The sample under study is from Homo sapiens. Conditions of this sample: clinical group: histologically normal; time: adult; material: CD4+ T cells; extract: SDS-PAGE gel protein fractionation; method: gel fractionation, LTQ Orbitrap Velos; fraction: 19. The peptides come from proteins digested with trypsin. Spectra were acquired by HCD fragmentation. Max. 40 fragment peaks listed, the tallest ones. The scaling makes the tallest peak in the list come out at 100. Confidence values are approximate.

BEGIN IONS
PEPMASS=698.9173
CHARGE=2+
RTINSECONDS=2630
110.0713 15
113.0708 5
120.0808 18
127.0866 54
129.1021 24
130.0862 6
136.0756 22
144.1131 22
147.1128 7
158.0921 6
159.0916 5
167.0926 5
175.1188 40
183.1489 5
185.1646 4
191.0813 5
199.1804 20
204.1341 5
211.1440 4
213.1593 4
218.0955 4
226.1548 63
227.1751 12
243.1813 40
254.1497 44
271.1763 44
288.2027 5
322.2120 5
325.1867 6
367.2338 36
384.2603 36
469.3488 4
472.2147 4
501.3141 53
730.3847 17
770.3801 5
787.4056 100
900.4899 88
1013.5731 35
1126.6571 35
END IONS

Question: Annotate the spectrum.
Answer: 175.1188 (y(1) +R), 288.2027 (y(2) +L), 501.3141 (y(5) +GGV), 730.3847 (y(8) +GGD), 787.4056 (y(9) +G), 900.4899 (y(10) +I), 1013.5731 (y(11) +I), 1126.6571 (y(12) +L), 271.1763 (b(2) +[+43.0058]-KV), 384.2603 (b(3) +L), 158.0921 (y(1)-NH3), 770.3801 (y(9)-NH3), 254.1497 (b(2)-NH3), 367.2338 (b(3)-NH3), 144.1131 (a(1)), 243.1813 (a(2)), 185.1646 (internal VL-CO), 199.1804 (internal LI-CO), 213.1593 (internal VL), 227.1751 (internal LI)

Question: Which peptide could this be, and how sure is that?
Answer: [+43.0058]-KVLIIGGGDGGVLR
ID confidence: 0.99
Other contenders: none found

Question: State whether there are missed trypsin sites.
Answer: 1, C-terminal to K1.

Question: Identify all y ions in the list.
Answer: y1, y2, y5, y8, y9, y10, y11 and y12.

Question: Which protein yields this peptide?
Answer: Spermidine synthase (SRM, P19623), residues 96 to 109.

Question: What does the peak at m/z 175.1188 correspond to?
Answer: At m/z 175.1188 the ion is y(1), which denotes the last residue (R), charge 1+.